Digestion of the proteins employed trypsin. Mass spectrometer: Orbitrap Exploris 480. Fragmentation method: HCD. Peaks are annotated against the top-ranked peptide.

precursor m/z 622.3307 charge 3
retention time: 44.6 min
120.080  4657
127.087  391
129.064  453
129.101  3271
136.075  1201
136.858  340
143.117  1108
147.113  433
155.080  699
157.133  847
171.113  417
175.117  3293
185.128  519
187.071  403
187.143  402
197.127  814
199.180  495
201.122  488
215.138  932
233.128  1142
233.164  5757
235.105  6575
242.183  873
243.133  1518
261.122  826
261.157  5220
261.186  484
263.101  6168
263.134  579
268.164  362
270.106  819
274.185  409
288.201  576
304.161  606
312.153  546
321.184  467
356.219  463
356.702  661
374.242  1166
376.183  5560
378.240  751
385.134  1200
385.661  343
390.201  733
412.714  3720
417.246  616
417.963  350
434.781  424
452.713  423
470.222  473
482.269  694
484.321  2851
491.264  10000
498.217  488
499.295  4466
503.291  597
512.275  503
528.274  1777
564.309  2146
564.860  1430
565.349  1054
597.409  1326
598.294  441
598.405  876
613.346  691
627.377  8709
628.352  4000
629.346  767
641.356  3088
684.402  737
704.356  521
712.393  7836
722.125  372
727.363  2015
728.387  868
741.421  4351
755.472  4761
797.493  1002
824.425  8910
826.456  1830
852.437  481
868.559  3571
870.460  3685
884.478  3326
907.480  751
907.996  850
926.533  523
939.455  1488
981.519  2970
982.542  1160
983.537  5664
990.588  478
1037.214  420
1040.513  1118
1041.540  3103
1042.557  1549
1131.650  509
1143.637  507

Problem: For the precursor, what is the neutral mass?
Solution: Using (m/z − 1.00728) × 3, the mass is 1863.970 Da.

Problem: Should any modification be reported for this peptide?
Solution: None.

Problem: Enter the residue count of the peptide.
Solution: 15 residues long.

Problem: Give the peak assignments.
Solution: 175.117 [y(1) +R], 304.161 [y(2) +E], 417.246 [y(3) +I], 564.309 [y(4) +F], 727.363 [y(5) +Y], 824.425 [y(6) +P], 412.714 [y(6)^2], 939.455 [y(7) +D], 470.222 [y(7)^2], 1040.513 [y(8) +T], 528.274 [b(4)], 641.356 [b(5) +I], 321.184 [b(5)^2], 712.393 [b(6) +A], 356.702 [b(6)^2], 926.533 [b(8) +LT], 1041.540 [b(9) +D], 127.087 [b(2)-NH3^2], 512.275 [b(9)-H2O^2], 684.402 [a(6)], 390.201 [internal FIE], 120.080 [immonium F], 136.075 [immonium Y]

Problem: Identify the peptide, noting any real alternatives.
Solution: RLEEIALTDPYFIER (prob. 99%)